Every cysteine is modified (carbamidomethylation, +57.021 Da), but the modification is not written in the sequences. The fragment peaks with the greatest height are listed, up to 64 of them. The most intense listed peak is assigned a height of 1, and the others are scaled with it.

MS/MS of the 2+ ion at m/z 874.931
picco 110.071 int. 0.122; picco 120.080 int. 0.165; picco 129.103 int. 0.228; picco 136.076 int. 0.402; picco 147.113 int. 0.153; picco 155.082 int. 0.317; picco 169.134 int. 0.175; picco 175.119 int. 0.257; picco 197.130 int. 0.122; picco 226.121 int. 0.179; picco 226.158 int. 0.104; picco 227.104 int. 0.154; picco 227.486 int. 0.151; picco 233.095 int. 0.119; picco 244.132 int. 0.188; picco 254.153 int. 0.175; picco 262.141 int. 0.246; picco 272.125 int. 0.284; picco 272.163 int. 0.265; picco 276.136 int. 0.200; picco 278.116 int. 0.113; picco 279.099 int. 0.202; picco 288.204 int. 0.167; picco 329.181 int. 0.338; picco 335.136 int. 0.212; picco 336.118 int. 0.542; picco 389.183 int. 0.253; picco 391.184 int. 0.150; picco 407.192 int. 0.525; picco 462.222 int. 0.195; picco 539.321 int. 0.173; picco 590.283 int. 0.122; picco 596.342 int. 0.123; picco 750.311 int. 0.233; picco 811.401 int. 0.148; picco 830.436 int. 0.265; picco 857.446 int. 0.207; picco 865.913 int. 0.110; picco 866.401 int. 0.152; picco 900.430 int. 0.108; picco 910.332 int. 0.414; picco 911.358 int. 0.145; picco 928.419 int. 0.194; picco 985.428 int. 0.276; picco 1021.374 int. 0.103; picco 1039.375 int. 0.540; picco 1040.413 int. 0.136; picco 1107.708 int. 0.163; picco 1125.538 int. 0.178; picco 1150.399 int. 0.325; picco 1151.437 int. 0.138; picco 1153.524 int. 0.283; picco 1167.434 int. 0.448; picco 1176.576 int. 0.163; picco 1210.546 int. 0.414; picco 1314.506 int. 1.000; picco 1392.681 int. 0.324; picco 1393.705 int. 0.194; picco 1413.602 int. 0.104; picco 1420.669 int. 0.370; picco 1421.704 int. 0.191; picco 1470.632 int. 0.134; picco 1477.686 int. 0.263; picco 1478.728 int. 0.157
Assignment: SGDRGETGPAGPAGPIGPVG
Probability correct: 0.85
Alternatives: another sequence or form (0.15)
Theoretical neutral mass: 1747.8489 Da
Bonds covered: 6 of 19
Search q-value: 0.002
Species: Bos taurus
Measured neutral mass: 1747.847 Da
Cleavage: one end was not made by the enzyme
Stretches of unproven order: S1-A10, P12-A13, P15-I16, P18-G20
Fragment assignments:
m/z 272.163: y(3)
m/z 329.181: y(4)
m/z 539.321: y(6)
m/z 596.342: y(7)
m/z 928.419: b(10)
m/z 985.428: b(11)
m/z 1153.524: b(13)
m/z 1210.546: b(14)
m/z 1420.669: b(16)
m/z 1477.686: b(17)
m/z 1392.681: a(16)
m/z 865.913: precursor-H2O++

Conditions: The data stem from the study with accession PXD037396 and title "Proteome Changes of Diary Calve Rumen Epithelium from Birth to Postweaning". The material is from Bos taurus. Rumen epithelium ground in liquid nitrogen, lysed in urea buffer, reduced, alkylated, acetone precipitated, trypsin digested and C18 desalted. Label-free nanoLC-MS/MS on a C18 column with a Q Exactive HF, data-dependent top-40 HCD. Conditions of this sample: strain: Holstein; material: rumen epithelium. Digestion of the proteins employed trypsin. Recorded with HCD fragmentation (instrument: Q Exactive HF).